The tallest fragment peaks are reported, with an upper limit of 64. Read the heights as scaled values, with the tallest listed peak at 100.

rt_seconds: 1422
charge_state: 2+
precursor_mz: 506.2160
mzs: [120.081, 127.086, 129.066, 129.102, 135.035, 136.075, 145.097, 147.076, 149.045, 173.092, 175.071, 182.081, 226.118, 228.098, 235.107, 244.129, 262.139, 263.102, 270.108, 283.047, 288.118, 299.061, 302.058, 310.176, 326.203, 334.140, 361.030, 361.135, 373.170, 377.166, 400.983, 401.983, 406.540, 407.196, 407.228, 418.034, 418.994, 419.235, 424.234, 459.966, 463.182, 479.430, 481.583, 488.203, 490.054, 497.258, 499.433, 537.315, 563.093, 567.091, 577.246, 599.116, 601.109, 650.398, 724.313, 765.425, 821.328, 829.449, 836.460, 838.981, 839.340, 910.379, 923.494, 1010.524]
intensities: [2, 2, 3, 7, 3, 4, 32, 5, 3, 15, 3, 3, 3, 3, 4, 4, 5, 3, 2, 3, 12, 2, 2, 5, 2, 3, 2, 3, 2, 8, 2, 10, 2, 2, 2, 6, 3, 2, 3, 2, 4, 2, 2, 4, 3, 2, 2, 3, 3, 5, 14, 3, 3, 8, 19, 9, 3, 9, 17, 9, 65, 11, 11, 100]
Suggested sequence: TADFAEDKD 0.99
Precursor mass error: -1.8 ppm; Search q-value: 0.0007; Taxon: Bos taurus; Measured neutral mass: 1010.417 Da
What each peak is: 120.081 Imm-F | 145.097 a2 | 173.092 b2 | 244.129 y2-H2O | 262.139 y2 | 270.108 b3-H2O | 288.118 b3 | 334.140 int ADF | 373.170 int EDK | 377.166 y3 | 463.182 int DFAE | 577.246 y5 | 724.313 y6 | 821.328 y7-H2O | 839.340 y7 | 910.379 y8
Probable second peptide in the scan: SSADIRKAY (2+), giving 175.071 b2 | 182.081 y1 | 361.135 b4 | 537.315 y4 | 650.398 y5 | 765.425 y6 | 829.449 b8 | 836.460 y7 | 923.494 y8

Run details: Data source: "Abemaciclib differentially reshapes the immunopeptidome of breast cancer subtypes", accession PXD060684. The origin of the sample is Homo sapiens. Sample conditions: strain: CAMA-1; material: cell line; health: breast adenocarcinoma (HR+); treatment: vehicle (DMSO). The peptides under study were measured in the absence of a protease digestion step. Mass spectrometer used: LTQ FT.